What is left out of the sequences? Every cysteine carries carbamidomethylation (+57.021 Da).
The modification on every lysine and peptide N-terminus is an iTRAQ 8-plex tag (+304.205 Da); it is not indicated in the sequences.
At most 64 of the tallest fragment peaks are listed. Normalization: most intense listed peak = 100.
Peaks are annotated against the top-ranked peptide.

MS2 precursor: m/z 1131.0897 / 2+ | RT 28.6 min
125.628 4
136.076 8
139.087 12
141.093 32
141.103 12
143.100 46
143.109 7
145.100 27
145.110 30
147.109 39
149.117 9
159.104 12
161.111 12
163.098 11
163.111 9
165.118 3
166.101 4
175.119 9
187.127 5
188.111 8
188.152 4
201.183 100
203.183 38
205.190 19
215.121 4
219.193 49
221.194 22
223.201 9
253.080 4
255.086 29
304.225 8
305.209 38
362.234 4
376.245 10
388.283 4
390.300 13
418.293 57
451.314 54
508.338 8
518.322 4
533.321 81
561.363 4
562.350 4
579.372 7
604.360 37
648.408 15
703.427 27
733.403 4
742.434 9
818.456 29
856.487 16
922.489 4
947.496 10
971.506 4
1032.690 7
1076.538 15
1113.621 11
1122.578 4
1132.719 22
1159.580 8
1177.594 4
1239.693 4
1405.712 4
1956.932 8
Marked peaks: 136.076 [Imm-Y], 305.209 [intact tag], 390.300 [a1], 418.293 [b1], 451.314 [y1], 533.321 [b2], 561.363 [y2-H2O], 562.350 [y2-NH3], 579.372 [y2], 604.360 [b3], 703.427 [b4], 742.434 [y3], 818.456 [b5], 856.487 [y4], 947.496 [b6], 971.506 [y5], 1076.538 [b7], 1122.578 [p-NH3^2+], 1159.580 [b8-H2O], 1177.594 [b8], 1405.712 [b10]
Plausible peptides:
#1 IDAVDEETIDNYQK	high, 99%
Calculated monoisotopic mass: 2260.1684 Da; Error: -1.6 ppm; Explained intensity: 39%; Backbone bonds with an ion: 13 of 13; Protein match: GTPase Obg (obg, B0JI21); Neutral mass: 2260.165 Da

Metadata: Sample from Microcystis aeruginosa. The study asks how phosphorus limitation changes the proteome of the bloom-forming cyanobacterium Microcystis aeruginosa FACHB-905 and its microcystin production. Cultures were grown for 7 days at 5.4, 0.054 or 0 mg/L phosphorus, and biological replicates were combined in one 8-plex iTRAQ experiment. The runs are the 15 SCX fractions of that single labelled mixture. The sample: strain: FACHB-905; material: cells; medium: BG-11 with varied phosphorus; time: 7 days; mixed conditions: phosphorus 5.4 mg/L (2 replicates), 0.054 mg/L (3 replicates), 0 mg/L (3 replicates); fraction: SCX fraction 5. Proteolysis: trypsin. Data were collected with HCD fragmentation on Q Exactive HF.